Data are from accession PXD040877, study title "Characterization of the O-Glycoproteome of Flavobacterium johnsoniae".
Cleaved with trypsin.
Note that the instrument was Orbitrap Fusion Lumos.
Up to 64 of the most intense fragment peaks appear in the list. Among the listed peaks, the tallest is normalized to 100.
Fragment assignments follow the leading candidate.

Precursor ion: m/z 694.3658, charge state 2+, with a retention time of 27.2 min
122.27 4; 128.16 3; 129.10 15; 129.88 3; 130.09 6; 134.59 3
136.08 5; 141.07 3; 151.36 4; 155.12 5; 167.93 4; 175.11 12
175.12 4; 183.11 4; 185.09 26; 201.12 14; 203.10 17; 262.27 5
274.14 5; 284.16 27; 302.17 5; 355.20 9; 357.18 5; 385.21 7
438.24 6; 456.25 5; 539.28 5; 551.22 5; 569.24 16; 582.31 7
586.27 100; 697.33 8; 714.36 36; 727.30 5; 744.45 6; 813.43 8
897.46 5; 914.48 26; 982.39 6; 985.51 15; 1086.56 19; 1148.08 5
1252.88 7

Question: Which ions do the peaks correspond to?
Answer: {"a2": 175.11, "internal TV-H2O": 183.11, "b2-H2O": 185.09, "internal TV": 201.12, "b2": 203.10, "internal TAT": 274.14, "b3-H2O": 284.16, "b3": 302.17, "b4-H2O": 385.21, "b5-H2O": 456.25, "y5-NH3": 569.24, "y5": 586.27, "y6-NH3": 697.33, "y6": 714.36, "y7": 813.43, "y8-NH3": 897.46, "y8": 914.48, "y9": 985.51, "y10": 1086.56}

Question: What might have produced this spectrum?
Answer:
1. TTVTATVKPPC(+57.02)VN 0.99

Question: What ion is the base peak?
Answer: m/z 586.27, ion y5, the last 5 residues (PPCVN), charge 1+.

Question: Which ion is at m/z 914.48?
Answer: The peak at m/z 914.48 is assigned to y8, which represents the last 8 residues (TVKPPCVN), charge 1+.

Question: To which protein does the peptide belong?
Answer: Two component regulator three Y domain protein (Fjoh_0602, A5FMD2), residues 1804 to 1816.